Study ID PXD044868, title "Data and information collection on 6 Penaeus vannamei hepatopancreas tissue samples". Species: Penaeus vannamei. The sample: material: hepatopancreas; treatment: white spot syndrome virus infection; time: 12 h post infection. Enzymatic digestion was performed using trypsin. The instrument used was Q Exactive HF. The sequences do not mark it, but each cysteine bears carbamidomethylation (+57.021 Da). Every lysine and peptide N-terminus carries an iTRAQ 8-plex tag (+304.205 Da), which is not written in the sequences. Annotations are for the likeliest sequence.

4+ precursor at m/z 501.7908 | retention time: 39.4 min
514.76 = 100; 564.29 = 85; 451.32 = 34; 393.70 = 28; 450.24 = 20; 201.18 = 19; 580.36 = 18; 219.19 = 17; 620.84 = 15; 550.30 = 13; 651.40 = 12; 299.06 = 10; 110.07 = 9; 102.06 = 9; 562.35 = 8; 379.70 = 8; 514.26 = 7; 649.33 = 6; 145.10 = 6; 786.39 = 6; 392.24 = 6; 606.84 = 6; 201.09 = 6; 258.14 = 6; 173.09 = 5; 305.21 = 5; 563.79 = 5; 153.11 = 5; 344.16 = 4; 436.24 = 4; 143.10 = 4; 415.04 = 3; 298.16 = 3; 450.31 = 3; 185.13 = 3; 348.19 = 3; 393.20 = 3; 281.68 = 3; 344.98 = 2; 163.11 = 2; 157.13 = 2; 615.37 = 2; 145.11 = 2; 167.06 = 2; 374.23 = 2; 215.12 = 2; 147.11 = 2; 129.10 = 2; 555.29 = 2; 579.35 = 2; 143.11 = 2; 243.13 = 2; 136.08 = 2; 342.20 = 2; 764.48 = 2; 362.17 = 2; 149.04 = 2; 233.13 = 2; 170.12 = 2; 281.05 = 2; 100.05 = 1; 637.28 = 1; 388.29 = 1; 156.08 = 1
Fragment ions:
- imm(E), 102.06
- imm(H), 110.07
- int LA-CO, 157.13
- int AE-CO, 173.09
- int LA, 185.13
- int AE, 201.09
- int IE, 243.13
- y2-H2O 2+, 281.68
- tag ion, 305.21
- int IEV, 342.20
- y4-NH3 2+, 374.23
- b1, 392.24
- b4 2+, 393.70
- b5 2+, 450.24
- y1, 451.32
- b6 2+, 514.76
- b7-H2O 2+, 555.29
- y2-H2O, 562.35
- b7 2+, 564.29
- y2, 580.36
- b8 2+, 620.84
- int PCHIE, 637.28
- b3, 649.33
- y3, 651.40
- y4, 764.48
- b4, 786.39
Candidate peptides:
#1 SPCHIEVILAEK | very high, 99%
Mods: only the fixed ones; Chemical formula: C75[13C]14H150N22[15N]2O25S; Precursor mass error: +0.3 ppm; Matched intensity: 71%; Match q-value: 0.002; Protein match: Large ribosomal subunit protein uL22 (C7M84_005505, A0A423THI6); Protein's organism: Penaeus vannamei; Measured neutral mass: 2003.134 Da; Peptide ends: one end was not made by the enzyme; Residues whose order the peaks leave open: P2-C3